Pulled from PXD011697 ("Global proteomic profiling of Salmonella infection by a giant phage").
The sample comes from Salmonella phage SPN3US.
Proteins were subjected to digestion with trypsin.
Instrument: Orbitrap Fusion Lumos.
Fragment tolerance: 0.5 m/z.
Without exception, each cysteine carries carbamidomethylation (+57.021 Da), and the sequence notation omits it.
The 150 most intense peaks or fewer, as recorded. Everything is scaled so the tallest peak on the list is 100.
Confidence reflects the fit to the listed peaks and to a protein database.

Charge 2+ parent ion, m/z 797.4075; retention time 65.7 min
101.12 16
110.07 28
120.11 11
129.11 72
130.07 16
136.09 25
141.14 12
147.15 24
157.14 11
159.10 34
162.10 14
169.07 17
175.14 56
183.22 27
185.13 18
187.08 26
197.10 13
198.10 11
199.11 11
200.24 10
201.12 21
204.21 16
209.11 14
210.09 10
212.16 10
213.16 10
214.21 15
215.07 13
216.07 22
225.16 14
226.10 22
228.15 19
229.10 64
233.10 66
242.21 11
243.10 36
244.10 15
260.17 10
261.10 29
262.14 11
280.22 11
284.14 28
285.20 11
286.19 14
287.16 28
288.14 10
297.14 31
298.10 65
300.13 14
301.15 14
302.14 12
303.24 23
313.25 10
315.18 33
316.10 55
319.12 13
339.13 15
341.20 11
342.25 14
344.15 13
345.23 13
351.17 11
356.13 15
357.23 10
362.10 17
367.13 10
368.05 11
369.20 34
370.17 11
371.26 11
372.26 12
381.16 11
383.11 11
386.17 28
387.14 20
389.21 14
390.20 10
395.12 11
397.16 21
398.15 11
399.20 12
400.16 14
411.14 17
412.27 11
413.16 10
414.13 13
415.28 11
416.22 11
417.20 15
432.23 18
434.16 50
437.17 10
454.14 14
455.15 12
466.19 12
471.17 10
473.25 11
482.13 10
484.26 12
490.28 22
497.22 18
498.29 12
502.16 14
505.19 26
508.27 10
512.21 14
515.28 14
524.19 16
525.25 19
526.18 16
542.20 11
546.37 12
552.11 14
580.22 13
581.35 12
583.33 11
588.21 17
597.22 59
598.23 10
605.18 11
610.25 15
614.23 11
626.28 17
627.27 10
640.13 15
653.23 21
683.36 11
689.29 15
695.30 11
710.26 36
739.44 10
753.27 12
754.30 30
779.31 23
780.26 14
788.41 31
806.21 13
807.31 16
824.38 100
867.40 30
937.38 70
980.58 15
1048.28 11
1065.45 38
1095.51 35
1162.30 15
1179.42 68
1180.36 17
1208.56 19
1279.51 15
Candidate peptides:
  IDSVNQLNLYMQR (prob. 99%)
Modifications: none; Elemental formula: C68H112N20O22S; Theoretical neutral mass: 1592.7981 Da; Error: +1.5 ppm; Bond coverage: 11 of 12; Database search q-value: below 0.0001; Measured neutral mass: 1592.800 Da; Residues the ladder does not order: I1-D2
Annotated peaks: 136.09 -> imm(Y), 175.14 -> y1, 201.12 -> a2, 229.10 -> b2, 298.10 -> b3-H2O, 303.24 -> y2, 316.10 -> b3, 397.16 -> b4-H2O, 434.16 -> y3, 512.21 -> b5-NH3, 580.22 -> y4-NH3, 597.22 -> y4, 598.23 -> y4 13C, 710.26 -> y5, 788.41 -> p-H2O²⁺, 807.31 -> y6-NH3, 824.38 -> y6, 867.40 -> b8-NH3, 937.38 -> y7, 1065.45 -> y8, 1179.42 -> y9, 1180.36 -> y9 13C